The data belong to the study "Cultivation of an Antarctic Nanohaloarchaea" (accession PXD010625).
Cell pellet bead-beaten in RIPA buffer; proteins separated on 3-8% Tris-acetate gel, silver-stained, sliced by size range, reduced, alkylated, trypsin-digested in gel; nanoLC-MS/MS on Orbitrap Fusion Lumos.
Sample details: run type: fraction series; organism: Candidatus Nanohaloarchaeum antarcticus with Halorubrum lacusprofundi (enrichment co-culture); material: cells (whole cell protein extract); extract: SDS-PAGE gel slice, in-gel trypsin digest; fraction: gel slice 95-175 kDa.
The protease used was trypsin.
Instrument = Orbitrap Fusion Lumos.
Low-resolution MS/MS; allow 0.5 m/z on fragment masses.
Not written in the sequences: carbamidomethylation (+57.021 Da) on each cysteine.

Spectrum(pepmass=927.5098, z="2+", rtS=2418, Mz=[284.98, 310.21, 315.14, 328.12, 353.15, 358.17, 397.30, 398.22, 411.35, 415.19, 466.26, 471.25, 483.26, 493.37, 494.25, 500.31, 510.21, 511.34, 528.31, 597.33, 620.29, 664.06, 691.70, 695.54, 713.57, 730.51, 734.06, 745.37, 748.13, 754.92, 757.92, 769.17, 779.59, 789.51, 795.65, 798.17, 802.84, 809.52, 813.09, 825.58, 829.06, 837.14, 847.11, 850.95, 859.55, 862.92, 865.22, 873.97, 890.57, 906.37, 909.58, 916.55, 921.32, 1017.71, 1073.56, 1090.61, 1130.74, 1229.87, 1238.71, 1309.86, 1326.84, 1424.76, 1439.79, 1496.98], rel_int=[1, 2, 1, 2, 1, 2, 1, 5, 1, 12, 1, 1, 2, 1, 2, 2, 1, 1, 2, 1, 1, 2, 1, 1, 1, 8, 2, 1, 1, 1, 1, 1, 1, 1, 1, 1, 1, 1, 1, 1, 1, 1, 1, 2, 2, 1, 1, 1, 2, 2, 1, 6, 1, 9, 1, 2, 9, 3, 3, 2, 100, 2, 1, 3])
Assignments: 730.51 is y6; 859.55 is y7 +E; 916.55 is y8 +G; 1017.71 is y9 +T; 1130.74 is y10 +I; 1229.87 is y11 +V; 1326.84 is y12 +P; 664.06 is y12^2; 1496.98 is y14 +GI; 358.17 is b3 +DNQ; 415.19 is b4 +G; 528.31 is b5 +I; 1309.86 is y12-NH3; 398.22 is b4-NH3; 500.31 is a5
First choice: DNQGIPVITGEPIVVFR (confidence 99%)
Molecular formula: C84H136N22O25; Monoisotopic mass: 1853.0047 Da; Precursor error: +0.2 ppm; Explained intensity: 71%; Neutral mass: 1853.005 Da